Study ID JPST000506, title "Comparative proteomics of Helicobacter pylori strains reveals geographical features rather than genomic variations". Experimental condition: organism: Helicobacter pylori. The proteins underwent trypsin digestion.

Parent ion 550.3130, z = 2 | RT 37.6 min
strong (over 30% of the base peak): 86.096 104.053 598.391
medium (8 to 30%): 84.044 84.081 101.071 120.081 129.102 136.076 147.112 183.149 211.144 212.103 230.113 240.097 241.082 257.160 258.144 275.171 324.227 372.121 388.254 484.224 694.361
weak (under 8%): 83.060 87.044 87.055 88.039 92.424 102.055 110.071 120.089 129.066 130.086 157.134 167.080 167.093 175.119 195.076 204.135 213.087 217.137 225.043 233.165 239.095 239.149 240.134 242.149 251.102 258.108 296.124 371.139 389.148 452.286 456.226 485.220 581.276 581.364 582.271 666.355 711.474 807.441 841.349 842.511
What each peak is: 147.112 [y(1) +K] | 275.171 [y(2) +Q] | 388.254 [y(3) +I] | 598.391 [y(5) +PI] | 711.474 [y(6) +L] | 842.511 [y(7) +M] | 258.108 [b(2) +QE] | 389.148 [b(3) +M] | 129.102 [y(1)-H2O] | 130.086 [y(1)-NH3] | 257.160 [y(2)-H2O] | 258.144 [y(2)-NH3] | 581.364 [y(5)-NH3] | 240.097 [b(2)-H2O] | 241.082 [b(2)-NH3] | 371.139 [b(3)-H2O] | 372.121 [b(3)-NH3] | 484.224 [b(4)-H2O] | 581.276 [b(5)-H2O] | 694.361 [b(6)-H2O] | 807.441 [b(7)-H2O] | 101.071 [a(1)] | 230.113 [a(2)] | 183.149 [internal-LP-CO] | 211.144 [internal-LP] | 242.149 [internal-IQ] | 324.227 [internal-LPI] | 452.286 [internal-PIIQ] | 84.044 [imm E-H2O] | 84.081 [imm K-NH3] | 86.096 [imm L/I] | 102.055 [imm E] | 104.053 [imm M]
Top candidate: QEMLPIIQK (confidence 99%)
PTMs: none
Calculated monoisotopic mass: 1098.6107 Da
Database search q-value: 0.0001
Measured neutral mass: 1098.611 Da
Residues whose order the peaks leave open: Q1-E2, P5-I6